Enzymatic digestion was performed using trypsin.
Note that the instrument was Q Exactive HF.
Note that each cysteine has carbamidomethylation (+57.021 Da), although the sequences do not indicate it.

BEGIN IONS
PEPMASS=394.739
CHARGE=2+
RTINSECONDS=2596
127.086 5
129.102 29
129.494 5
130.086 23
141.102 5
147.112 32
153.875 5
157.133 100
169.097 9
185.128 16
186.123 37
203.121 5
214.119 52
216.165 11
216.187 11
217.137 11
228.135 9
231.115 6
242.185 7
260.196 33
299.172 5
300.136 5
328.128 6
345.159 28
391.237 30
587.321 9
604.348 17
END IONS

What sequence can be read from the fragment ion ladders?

The neutral mass of the precursor (m/z 394.739, 2+) is 787.463 Da.

The y series is read from the C-terminus and starts from water plus a proton (19.018):
y1 147.112: +128.094 = K
y2 260.196: +113.084 = L/I
y3 391.237: +131.041 = M
y5 604.348: +213.111 = maybe G + R, or N + V; order not shown
What is left from the last y ion to MH+: 184.12 = maybe A + L/I; order not shown

b ions: N-terminus first, starting mass one proton (1.007):
b2 185.128: +184.121 = maybe A + L/I; order not shown
b3 299.172: +114.044 = N

Joining the ladders at b 299.172 and y 391.237: 99.07 = V

So far the sequence reads [gap 184.121]NVMLK, with masses in place of the unread parts. Leu and Ile weigh the same, so both are written L.

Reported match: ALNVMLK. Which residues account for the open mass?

The gap of 184.121 is AL, calculated 184.121.
Calculated mass 787.463 Da; observed 787.463 Da.

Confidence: very strong, 99%
Annotated peaks: {"129.10": "y1-H2O", "130.09": "y1-NH3", "147.11": "y1", "157.13": "a2", "185.13": "b2", "186.12": "internal-NV-CO", "203.12": "internal-VM-CO", "214.12": "internal-NV", "228.14": "internal-LN", "231.12": "internal-VM", "242.19": "y2-H2O", "260.20": "y2", "299.17": "b3", "345.16": "internal-NVM", "391.24": "y3", "587.32": "y5-NH3", "604.35": "y5"}